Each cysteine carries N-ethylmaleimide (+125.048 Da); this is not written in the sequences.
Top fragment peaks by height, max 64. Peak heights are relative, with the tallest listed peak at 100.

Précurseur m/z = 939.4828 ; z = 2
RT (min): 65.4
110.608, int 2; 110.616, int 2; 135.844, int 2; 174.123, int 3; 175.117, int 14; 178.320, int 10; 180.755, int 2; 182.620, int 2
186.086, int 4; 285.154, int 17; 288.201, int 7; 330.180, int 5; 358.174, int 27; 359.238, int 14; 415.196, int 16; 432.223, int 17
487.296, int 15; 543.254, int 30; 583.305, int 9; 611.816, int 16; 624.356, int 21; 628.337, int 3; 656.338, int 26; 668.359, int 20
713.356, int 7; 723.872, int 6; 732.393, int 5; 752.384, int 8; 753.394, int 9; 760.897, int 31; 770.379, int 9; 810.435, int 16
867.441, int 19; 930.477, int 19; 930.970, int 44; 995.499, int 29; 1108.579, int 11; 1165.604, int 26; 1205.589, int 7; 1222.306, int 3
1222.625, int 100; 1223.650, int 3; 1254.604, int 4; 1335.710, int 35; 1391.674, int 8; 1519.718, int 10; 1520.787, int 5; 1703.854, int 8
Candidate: [Gln->pyro-Glu]-QFVGQLGGLQNEHQALR
Estimated probability: 99%
Other candidates: none found
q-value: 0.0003; Order taken from the database: Q1-F2
Assignments:
110.608, int 2 (unassigned); 110.616, int 2 (unassigned); 135.844, int 2 (unassigned); 174.123, int 3 (unassigned); 175.117, int 14 (y1); 178.320, int 10 (unassigned); 180.755, int 2 (unassigned); 182.620, int 2 (unassigned)
186.086, int 4 (int(GQ)); 285.154, int 17 (int(VGQ)); 288.201, int 7 (y2); 330.180, int 5 (a3); 358.174, int 27 (b3); 359.238, int 14 (y3); 415.196, int 16 (b4); 432.223, int 17 (int(FVGQ))
487.296, int 15 (y4); 543.254, int 30 (b5); 583.305, int 9 (y10 2+); 611.816, int 16 (y11 2+); 624.356, int 21 (y5); 628.337, int 3 (unassigned); 656.338, int 26 (b6); 668.359, int 20 (y12 2+)
713.356, int 7 (b7); 723.872, int 6 (y13-NH3 2+); 732.393, int 5 (y13 2+); 752.384, int 8 (unassigned); 753.394, int 9 (y6); 760.897, int 31 (y14 2+); 770.379, int 9 (b8); 810.435, int 16 (y15 2+)
867.441, int 19 (y7); 930.477, int 19 (prec-H2O 2+); 930.970, int 44 (prec-NH3 2+); 995.499, int 29 (y8); 1108.579, int 11 (y9); 1165.604, int 26 (y10); 1205.589, int 7 (y11-NH3); 1222.306, int 3 (unassigned)
1222.625, int 100 (y11); 1223.650, int 3 (unassigned); 1254.604, int 4 (b12); 1335.710, int 35 (y12); 1391.674, int 8 (b13); 1519.718, int 10 (b14); 1520.787, int 5 (y14); 1703.854, int 8 (b16)

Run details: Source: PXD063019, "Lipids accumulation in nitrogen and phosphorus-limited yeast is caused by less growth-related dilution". The study covers Yarrowia lipolytica and Rhodotorula toruloides. Conditions of this sample: strain: IFO0880; material: cells; method: label-free data-dependent acquisition, Orbitrap Fusion Lumos. Peptides were generated by digestion with trypsin. Fragmentation: HCD.